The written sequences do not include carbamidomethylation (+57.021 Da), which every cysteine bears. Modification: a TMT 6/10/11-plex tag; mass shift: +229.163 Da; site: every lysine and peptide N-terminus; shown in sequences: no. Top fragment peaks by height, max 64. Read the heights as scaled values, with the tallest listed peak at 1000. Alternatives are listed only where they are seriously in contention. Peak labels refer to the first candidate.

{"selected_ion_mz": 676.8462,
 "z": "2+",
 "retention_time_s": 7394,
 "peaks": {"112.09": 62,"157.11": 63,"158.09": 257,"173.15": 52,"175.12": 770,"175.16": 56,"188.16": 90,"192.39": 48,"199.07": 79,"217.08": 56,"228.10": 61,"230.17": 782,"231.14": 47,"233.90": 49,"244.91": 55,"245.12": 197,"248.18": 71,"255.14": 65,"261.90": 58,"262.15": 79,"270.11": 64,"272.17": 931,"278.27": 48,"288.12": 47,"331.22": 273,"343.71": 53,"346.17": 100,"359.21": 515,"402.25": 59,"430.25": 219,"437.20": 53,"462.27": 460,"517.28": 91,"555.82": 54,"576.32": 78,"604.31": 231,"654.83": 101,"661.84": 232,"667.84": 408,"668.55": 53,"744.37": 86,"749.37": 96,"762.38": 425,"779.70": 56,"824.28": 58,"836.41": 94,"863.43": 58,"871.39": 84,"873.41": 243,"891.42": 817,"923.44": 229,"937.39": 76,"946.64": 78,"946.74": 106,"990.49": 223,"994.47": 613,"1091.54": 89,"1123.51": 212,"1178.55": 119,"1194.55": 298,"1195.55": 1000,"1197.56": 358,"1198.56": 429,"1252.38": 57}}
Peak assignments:
- y1, 175.12
- y2, 262.15
- y4, 462.27
- y7, 749.37
- y8, 836.41
- y9, 923.44
- y10, 994.47
- b1, 359.21
- b2, 430.25
- b3, 517.28
- b4, 604.31
- b6, 762.38
- b7, 891.42
- b8, 990.49
- b9, 1091.54
- y1-H2O, 157.11
- y1-NH3, 158.09
- y2-NH3, 245.12
- y3-NH3, 346.17
- b6-H2O, 744.37
- b7-H2O, 873.41
- a1, 331.22
- a2, 402.25
- a4, 576.32
- a7, 863.43
- parent-H2O^2, 667.84
- SE-H2O internal, 199.07
- SE internal, 217.08
- ASE-H2O internal, 270.11
- ASE internal, 288.12
- imm(R-NH3), 112.09
- intact tag, 230.17
Putative peptide: EASSASEVTSR - high, 99%
Modified residues: only the fixed ones | Monoisotopic mass: 1351.6782 Da | Cleavages seen: 9 of 10 | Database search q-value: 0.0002 | Protein: NB-ARC domain-containing protein (CHLRE_17g706250v5, A0A2K3CPB8) | Residues: 665-675 | Organism: Chlamydomonas reinhardtii

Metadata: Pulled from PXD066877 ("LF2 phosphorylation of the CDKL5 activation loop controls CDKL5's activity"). Derived from Chlamydomonas reinhardtii. The sample: method: TMT 6-plex, Q Exactive Plus. Proteolytic enzyme: trypsin. Tandem mass spectra were obtained by HCD.